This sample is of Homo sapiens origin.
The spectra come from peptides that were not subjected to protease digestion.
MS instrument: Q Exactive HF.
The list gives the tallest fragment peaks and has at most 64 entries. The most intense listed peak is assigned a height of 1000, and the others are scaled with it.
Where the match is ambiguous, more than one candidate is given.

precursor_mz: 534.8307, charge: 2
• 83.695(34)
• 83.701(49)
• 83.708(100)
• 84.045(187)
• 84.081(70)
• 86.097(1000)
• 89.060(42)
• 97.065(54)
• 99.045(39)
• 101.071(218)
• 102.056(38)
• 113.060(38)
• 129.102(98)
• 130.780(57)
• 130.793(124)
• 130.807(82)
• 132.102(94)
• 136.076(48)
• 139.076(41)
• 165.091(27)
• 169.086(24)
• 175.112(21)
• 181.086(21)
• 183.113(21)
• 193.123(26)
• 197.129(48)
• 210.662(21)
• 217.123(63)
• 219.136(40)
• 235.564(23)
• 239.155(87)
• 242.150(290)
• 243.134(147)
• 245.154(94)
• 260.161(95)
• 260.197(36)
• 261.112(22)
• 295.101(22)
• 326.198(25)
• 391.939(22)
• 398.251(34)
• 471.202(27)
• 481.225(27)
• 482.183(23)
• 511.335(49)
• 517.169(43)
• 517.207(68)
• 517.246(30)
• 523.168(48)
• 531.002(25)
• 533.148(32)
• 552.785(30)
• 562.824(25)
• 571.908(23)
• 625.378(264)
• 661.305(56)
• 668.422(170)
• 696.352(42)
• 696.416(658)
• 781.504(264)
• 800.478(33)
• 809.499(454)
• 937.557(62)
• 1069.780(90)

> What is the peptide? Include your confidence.
RQLINALQI
Posterior probability: 0.99
Other candidates: none in contention

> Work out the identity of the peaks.
Imm-L/I = 86.097; b6 = 696.416; b7 = 809.499; y2-H2O = 242.150; b5 = 625.378; a7 = 781.504; Imm-Q = 101.071; Imm-Q-NH3 = 84.045; a6 = 668.422; y2-NH3 = 243.134; y2 = 260.161; y1 = 132.102; b8 = 937.557; b4 = 511.335; b3 = 398.251

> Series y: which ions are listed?
y1 and y2.

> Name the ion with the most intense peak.
That's Imm-L/I at m/z 86.097, in other words the immonium ion of leucine or isoleucine.

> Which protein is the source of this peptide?
Collagen alpha-3(VI) chain (COL6A3, P12111), residues 2549 to 2557.

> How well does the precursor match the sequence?
The calculated m/z is 534.8298, so the error is +1.6 ppm.